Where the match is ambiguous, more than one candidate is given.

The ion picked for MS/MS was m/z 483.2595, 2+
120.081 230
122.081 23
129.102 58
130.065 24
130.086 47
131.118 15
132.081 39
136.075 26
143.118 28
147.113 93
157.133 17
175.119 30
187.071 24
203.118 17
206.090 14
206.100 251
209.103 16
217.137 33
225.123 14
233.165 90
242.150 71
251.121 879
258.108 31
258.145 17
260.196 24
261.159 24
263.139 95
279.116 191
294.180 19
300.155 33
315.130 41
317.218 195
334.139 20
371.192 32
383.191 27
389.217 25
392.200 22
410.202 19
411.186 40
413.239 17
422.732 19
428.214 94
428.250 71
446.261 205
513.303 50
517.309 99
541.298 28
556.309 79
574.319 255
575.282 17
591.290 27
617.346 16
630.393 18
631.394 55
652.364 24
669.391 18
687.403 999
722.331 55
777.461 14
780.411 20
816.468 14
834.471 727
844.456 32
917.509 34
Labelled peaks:
mz,ion
687.403,y(6)
251.121,a(2)
834.471,y(7)
574.319,y(5)
120.081,immonium F
446.261,y(4)
317.218,y(3)
279.116,b(2)
428.214,int LQEG
147.113,y(1)
233.165,int FL-28
556.309,y(5)-18
242.150,int LQ
428.250,y(4)-18
129.102,y(1)-18
130.086,y(1)-17
315.130,int QEG
300.155,int EGI
371.192,int LQE
258.108,int QE
389.217,int FLQ
261.159,int FL
260.196,y(2)
392.200,b(3)
669.391,y(6)-18
816.468,y(7)-18
ID: MFLQEGIK (99%)
PTMs: none; Elemental formula: C44H72N10O12S; Calculated monoisotopic mass: 964.5052 Da; Precursor error: -0.8 ppm; Matched intensity: 77%; Cleavages seen: 7 of 7; Measured neutral mass: 964.504 Da
Probably mixed in: ADFIGATIR (2+), giving y(1) 175.119, b(2) 187.071, b(3) 334.139, y(5) 517.309, b(6) 575.282, y(6) 630.393, y(7) 777.461

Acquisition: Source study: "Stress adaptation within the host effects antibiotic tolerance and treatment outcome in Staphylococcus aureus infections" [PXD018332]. Organism(s): Staphylococcus aureus. Sample details: extract: insoluble protein fraction, trypsin digest. The proteins had been digested by trypsin. Acquired on Q Exactive.